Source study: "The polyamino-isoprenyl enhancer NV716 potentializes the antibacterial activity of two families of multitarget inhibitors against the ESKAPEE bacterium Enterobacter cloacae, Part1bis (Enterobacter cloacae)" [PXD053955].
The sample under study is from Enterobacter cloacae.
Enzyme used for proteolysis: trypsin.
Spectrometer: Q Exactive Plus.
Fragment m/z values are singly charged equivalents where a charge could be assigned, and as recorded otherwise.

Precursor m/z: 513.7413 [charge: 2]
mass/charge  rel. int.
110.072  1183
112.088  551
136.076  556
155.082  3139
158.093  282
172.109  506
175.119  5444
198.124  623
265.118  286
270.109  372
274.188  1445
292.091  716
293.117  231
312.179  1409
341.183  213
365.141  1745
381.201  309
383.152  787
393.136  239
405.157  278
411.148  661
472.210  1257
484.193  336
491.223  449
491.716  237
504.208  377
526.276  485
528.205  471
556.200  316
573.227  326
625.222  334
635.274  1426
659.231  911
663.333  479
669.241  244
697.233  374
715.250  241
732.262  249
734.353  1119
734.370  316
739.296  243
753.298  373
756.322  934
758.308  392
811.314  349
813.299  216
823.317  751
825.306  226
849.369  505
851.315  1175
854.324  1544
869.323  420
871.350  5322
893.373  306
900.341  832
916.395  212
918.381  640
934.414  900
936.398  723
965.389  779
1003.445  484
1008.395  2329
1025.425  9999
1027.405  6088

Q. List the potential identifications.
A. YEAHHDVR
Certainty: high, 98%

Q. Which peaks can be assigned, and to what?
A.
175.119,y1
274.188,y2
526.276,y4
663.333,y5
734.370,y6
293.117,b2
753.298,b6
158.093,y1-NH3
265.118,a2
110.072,imm H
112.088,imm R-NH3
136.076,imm Y

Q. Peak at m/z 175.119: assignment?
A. m/z 175.119, ion y1, the last residue (R), charge 1+.